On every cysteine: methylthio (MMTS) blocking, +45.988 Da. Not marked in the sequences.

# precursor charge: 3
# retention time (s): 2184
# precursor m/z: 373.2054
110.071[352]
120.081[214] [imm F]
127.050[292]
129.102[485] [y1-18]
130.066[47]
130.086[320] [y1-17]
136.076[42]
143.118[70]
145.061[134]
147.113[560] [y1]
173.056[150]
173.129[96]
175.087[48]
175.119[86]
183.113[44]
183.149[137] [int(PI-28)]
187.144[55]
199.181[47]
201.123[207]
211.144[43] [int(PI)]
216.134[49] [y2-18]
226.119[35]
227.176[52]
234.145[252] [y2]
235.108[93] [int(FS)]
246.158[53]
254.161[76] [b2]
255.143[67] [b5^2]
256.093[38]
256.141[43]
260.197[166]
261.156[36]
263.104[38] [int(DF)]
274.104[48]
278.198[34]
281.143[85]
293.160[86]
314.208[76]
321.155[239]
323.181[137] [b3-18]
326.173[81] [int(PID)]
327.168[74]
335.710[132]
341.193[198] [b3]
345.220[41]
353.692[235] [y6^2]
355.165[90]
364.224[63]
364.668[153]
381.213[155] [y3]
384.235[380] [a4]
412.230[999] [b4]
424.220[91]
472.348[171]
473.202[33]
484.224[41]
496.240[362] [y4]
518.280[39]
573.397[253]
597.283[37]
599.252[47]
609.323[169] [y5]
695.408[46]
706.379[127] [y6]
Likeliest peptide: RPSAPIDFSK [high, 99%]
Formula: C50H80N14O15; Theoretical neutral mass: 1116.5928 Da; Error: +1.4 ppm; Bond coverage: 8 of 9; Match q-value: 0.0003

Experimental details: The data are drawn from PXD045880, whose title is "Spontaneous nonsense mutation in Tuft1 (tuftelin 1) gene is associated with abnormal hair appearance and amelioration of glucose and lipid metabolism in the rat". Species of origin: Rattus norvegicus. Conditions of this sample: strain: BXH6 recombinant inbred; material: liver; genotype: wild type. Protease: trypsin. Spectra were acquired by HCD fragmentation; the instrument was Orbitrap Exploris 480.